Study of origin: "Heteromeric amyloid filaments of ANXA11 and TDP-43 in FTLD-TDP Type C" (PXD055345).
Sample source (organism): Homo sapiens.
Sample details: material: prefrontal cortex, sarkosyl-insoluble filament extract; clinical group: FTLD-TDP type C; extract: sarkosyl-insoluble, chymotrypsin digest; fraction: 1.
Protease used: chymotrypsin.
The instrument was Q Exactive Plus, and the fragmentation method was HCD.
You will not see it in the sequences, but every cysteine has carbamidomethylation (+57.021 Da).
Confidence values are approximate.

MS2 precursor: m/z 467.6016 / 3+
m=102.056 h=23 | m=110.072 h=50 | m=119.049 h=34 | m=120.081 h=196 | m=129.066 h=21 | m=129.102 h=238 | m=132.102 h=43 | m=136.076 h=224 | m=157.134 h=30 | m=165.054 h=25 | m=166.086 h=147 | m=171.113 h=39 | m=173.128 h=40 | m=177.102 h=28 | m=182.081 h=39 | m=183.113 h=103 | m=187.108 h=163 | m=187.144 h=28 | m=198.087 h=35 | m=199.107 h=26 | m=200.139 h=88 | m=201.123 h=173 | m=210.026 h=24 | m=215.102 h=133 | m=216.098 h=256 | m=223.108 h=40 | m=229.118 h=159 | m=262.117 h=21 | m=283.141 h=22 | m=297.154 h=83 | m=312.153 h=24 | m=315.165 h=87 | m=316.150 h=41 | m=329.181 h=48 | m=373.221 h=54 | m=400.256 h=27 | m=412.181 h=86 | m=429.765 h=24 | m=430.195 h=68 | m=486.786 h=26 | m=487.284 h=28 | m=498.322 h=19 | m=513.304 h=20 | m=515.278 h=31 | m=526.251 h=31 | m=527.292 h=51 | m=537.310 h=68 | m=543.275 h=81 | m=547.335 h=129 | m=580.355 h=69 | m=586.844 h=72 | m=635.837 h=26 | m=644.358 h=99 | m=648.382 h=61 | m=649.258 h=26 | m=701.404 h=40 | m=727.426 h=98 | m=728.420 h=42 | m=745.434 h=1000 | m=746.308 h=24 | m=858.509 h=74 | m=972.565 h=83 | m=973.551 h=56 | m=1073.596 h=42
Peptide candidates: {"IDVTNLPTPRKF": 0.99}
Mods: none
Elemental formula: C64H105N17O18
Calculated mass: 1399.7823 Da
Precursor error: +0.4 ppm
Bonds covered: 9 of 11
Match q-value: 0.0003
From protein: Exocyst complex component 4 (EXOC4, Q96A65)
Position in protein: 230-241
Protein's organism: Homo sapiens
Residues the ladder does not order: P9-K11
Assignments:
120.08 imm(F)
166.09 y(1)
171.11 int(PT-28)
187.11 int(DV-28)
198.09 int(TN-18)
199.11 int(PT)
201.12 a(2)
215.10 int(DV)
216.10 int(TN)
229.12 b(2)
297.15 int(VTN-18)
315.17 int(VTN)
316.15 int(DVT)
329.18 int(TNL)
373.22 y(6)^2
429.77 y(7)^2
430.20 int(DVTN)
486.79 y(8)^2
487.28 y(8)^2 13C
515.28 a(5)
526.25 b(5)-17
537.31 y(9)^2
543.28 b(5)
547.34 y(4)
580.36 int(PTPRK)
586.84 y(10)^2
635.84 y(11)-17^2
644.36 y(11)^2
648.38 y(5)
727.43 y(6)-18
745.43 y(6)
972.57 y(8)